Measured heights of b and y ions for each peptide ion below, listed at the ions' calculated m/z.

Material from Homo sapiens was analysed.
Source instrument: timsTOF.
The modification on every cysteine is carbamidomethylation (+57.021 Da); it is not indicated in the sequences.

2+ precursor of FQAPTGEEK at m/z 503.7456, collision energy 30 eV
```
276.134 : 0.55 b2
276.155 : 0.21 y2
347.171 : 0.14 b3
405.198 : 0.09 y3
462.219 : 0.17 y4
545.272 : 0.16 b5
563.267 : 0.13 y5
660.320 : 1.00 y6
731.336 : 0.17 b7
731.357 : 0.90 y7
859.416 : 0.06 y8
```

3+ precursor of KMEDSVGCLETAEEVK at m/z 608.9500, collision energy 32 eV
```
246.181 : 0.49 y2
345.660 : 0.95 b6 2+
375.224 : 0.43 y3
389.185 : 0.32 b3
459.743 : 0.66 y8 2+
504.212 : 0.36 b4
504.266 : 0.51 y4
510.728 : 0.45 b9 2+
575.304 : 0.49 y5
591.244 : 0.40 b5
661.319 : 0.21 y12 2+
676.351 : 0.46 y6
690.313 : 0.68 b6
747.334 : 0.65 b7
805.394 : 1.00 y7
907.365 : 0.42 b8
918.478 : 0.31 y8
1020.449 : 0.20 b9
1078.509 : 0.47 y9
1135.530 : 0.39 y10
1149.491 : 0.16 b10
```

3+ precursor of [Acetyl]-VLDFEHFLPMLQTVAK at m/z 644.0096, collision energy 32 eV
```
218.150 : 0.30 y2
370.197 : 0.39 b3
392.187 : 0.27 b6 2+
418.266 : 0.43 y4
444.255 : 0.42 y8 2+
465.721 : 1.00 b7 2+
522.263 : 0.57 b8 2+
546.325 : 0.51 y5
570.790 : 0.31 b9 2+
642.860 : 0.26 y11 2+
646.308 : 0.18 b5
659.409 : 0.22 y6
707.382 : 0.24 y12 2+
780.916 : 0.15 y13 2+
783.367 : 0.64 b6
790.449 : 0.55 y7
807.405 : 0.16 b13 2+
838.429 : 0.51 y14 2+
887.502 : 0.84 y8
894.971 : 0.29 y15 2+
930.436 : 0.37 b7
1000.586 : 0.20 y9
1043.520 : 0.55 b8
1147.654 : 0.22 y10
1271.613 : 0.22 b10
1284.713 : 0.25 y11
```